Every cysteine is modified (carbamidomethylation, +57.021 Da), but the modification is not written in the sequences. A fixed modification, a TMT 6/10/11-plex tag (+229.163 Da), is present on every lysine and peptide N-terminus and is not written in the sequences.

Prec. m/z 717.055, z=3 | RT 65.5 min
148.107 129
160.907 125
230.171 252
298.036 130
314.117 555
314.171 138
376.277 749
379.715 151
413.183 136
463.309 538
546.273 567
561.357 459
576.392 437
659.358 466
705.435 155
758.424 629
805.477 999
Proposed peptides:
- NDSIVAGGGAIEMELSK (prob. 0.90)
Calculated mass: 2148.1502 Da; Share of listed intensity explained: 59%; Bonds covered: 7 of 16; Residues the ladder does not order: N1-S3, A6-M13
Assigned peaks:
| m/z | ion |
|---|---|
| 376.277 | y1 |
| 463.309 | y2 |
| 576.392 | y3 |
| 705.435 | y4 |
| 546.273 | b3 |
| 659.358 | b4 |
| 758.424 | b5 |
| 314.171 | int AIE |
| 230.171 | whole tag |

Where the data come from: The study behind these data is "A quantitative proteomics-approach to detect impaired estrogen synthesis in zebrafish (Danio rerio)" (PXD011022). The sample material stems from Danio rerio. The sample: material: testis; time: 21 days exposure. The peptides result from digestion with trypsin. Acquisition was done on Q Exactive.